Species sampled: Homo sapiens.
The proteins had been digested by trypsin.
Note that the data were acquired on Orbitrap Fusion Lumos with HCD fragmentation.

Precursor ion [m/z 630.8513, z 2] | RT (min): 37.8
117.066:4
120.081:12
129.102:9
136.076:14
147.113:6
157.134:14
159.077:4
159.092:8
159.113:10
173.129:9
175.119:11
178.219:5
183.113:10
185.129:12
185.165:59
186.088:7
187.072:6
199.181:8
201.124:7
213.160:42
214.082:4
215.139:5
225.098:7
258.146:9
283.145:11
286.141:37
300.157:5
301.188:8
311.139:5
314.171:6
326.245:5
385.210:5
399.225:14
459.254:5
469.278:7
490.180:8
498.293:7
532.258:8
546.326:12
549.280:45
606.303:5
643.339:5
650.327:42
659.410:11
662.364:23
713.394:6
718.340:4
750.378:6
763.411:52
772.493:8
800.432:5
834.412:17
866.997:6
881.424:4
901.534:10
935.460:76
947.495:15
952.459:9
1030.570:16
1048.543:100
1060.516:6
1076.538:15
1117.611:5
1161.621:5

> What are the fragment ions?
175.119: y1 +R
549.280: y4 +PNY
650.327: y5 +T
763.411: y6 +L
935.460: y7 +D[+57.0215]
1048.543: y8 +L
1161.621: y9 +I
213.160: b2 +VI
326.245: b3 +L
498.293: b4 +D[+57.0215]
532.258: y4-17
185.165: a2
215.139: LT internal
258.146: LD[+57.0215]-28 internal
286.141: LD[+57.0215] internal
399.225: ILD[+57.0215] internal
136.076: Imm-Y

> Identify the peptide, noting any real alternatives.
VILD[+57.0215]LTPNYR
Match confidence: 0.90